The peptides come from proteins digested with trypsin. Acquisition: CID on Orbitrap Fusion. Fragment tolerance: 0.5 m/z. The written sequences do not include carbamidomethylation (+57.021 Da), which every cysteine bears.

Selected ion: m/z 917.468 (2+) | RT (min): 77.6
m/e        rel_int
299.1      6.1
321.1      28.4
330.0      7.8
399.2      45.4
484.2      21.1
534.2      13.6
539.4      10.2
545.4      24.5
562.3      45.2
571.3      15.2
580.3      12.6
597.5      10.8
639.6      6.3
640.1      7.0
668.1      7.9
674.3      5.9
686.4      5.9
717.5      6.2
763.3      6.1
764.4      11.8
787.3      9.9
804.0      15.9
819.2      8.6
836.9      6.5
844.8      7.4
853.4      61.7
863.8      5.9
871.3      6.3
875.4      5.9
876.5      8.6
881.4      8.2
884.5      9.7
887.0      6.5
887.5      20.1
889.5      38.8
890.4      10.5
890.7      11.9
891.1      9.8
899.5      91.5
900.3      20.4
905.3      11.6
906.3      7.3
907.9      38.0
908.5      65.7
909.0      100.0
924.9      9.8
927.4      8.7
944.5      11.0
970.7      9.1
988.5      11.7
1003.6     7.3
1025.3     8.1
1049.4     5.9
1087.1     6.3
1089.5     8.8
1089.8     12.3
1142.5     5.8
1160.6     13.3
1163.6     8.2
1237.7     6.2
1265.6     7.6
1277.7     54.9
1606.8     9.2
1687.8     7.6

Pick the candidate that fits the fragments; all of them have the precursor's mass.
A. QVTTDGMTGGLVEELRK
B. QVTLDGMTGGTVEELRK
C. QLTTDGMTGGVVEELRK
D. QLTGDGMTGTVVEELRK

It's B: QVTLDGMTGGTVEELRK. Tally of matched b and y ions: 10 for A, 12 for B, 7 for C and 8 for D.

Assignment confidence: secure
Ion assignments: 539.4 is b5-H2O | 545.4 is y4 | 639.6 is y12²⁺ | 674.3 is y5 | 717.5 is a7 | 804.0 is y15²⁺ | 853.4 is y16²⁺ | 875.4 is a9 | 909.0 is precursor-H2O²⁺ | 988.5 is y9 | 1089.8 is y10 | 1142.5 is b12-H2O | 1160.6 is b12 | 1277.7 is y12 | 1606.8 is y15 | 1687.8 is b16